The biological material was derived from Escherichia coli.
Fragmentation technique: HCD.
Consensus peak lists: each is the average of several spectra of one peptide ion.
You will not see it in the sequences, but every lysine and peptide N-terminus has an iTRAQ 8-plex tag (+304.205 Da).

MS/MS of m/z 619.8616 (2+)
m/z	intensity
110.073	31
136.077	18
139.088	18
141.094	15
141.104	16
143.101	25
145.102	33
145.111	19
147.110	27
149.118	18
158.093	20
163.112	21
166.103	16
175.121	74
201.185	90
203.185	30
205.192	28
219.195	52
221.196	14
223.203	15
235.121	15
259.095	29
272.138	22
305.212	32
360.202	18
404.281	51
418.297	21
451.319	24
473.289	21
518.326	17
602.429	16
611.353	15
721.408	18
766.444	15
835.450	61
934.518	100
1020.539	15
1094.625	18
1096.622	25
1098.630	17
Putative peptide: VNTFLANR - 99%
Calculated mass: 1237.7086 Da; Order not fixed by the main ion series: T3-F4, A6-N7
Assigned peaks: y1+ = 175.121, y3+ = 360.202, y4+ = 473.289, y6+ = 721.408, y7+ = 835.450, b1+ = 404.281, b2+ = 518.326, b4+ = 766.444, y1-NH3+ = 158.093, y2-NH3+ = 272.138, parent-NH3++ = 611.353, whole tag = 305.212